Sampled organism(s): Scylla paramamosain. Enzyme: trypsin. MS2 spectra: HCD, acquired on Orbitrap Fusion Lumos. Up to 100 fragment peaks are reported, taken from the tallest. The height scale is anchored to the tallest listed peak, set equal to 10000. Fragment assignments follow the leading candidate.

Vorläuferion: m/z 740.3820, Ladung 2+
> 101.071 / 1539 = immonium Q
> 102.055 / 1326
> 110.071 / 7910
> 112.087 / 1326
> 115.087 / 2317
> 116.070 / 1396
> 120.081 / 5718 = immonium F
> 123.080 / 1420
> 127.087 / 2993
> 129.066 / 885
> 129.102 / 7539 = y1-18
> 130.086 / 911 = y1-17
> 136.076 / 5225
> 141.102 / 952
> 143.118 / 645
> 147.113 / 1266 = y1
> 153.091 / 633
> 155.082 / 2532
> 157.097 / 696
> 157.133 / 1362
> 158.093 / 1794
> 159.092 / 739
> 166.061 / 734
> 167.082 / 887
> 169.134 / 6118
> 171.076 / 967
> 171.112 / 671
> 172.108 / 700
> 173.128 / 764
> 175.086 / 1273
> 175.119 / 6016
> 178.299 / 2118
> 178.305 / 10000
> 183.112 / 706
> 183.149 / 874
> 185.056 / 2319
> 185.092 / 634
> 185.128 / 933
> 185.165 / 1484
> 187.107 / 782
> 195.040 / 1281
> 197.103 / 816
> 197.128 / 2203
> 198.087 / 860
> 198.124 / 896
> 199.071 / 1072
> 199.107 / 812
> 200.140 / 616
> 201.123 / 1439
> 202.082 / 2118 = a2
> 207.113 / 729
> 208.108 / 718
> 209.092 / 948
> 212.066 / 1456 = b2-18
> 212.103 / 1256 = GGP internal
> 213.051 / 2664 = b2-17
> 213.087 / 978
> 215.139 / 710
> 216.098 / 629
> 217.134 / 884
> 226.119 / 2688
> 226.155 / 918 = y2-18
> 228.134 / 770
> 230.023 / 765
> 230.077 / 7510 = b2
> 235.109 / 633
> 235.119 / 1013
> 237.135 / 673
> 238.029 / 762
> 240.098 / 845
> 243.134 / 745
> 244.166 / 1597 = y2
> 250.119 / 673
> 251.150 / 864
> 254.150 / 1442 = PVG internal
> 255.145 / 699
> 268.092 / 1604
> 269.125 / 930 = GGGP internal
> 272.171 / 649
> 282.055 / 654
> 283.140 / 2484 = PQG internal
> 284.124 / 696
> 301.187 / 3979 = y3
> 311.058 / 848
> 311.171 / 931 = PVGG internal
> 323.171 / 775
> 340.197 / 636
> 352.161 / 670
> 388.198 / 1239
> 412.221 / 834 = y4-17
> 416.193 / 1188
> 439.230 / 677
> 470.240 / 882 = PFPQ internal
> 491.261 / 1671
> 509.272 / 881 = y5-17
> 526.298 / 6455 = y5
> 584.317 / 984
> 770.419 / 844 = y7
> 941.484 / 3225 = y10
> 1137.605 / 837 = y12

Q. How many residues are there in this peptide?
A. Its length is 15 residues.

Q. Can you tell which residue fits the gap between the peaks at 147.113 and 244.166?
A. Delta = 97.053; match: proline (P) (residue mass 97.053).

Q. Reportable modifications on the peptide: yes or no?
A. No, there is none to report.

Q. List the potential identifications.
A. DNLPVGGGPFPQGPK
How sure: confident, 99%

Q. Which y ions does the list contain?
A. y1, y2, y3, y5, y7, y10 and y12.

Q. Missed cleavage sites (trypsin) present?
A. Missed cleavages: none.

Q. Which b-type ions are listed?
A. b2.